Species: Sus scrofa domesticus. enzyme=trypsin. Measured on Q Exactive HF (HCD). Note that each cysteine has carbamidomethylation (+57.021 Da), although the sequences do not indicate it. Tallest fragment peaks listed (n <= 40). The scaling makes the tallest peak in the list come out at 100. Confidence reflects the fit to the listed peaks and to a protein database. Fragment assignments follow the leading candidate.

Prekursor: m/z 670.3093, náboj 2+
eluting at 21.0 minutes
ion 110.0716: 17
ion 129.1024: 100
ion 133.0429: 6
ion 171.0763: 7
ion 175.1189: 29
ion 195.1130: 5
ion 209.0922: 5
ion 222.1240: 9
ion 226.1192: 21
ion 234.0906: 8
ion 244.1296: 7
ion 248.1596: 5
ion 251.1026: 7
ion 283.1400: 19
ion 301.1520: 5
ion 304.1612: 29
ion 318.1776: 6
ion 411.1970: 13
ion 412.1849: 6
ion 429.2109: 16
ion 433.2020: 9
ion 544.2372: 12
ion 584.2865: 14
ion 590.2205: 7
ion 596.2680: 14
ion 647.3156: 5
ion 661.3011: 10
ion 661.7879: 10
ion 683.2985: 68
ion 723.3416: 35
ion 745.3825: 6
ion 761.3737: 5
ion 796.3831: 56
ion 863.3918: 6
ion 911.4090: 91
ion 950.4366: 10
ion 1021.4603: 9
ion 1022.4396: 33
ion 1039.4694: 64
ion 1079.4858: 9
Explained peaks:
911.4090,y7
683.2985,y5
1039.4694,y8
796.3831,y6
1022.4396,y8-17
304.1612,y2
175.1189,y1
283.1400,b3-18
429.2109,b4
584.2865,y9(2+)
596.2680,y4
411.1970,b4-18
544.2372,b5
661.3011,parent-18(2+)
433.2020,y3
1021.4603,y8-18
244.1296,DK internal
251.1026,SY internal
412.1849,b4-17
301.1520,b3
What it could be: {"GDKQDISYEER": "confident"}
Chemical formula: C55H86N16O23
Cleavages seen: 9 of 10
Neutral mass: 1338.604 Da
Order not fixed by the main ion series: G1-D2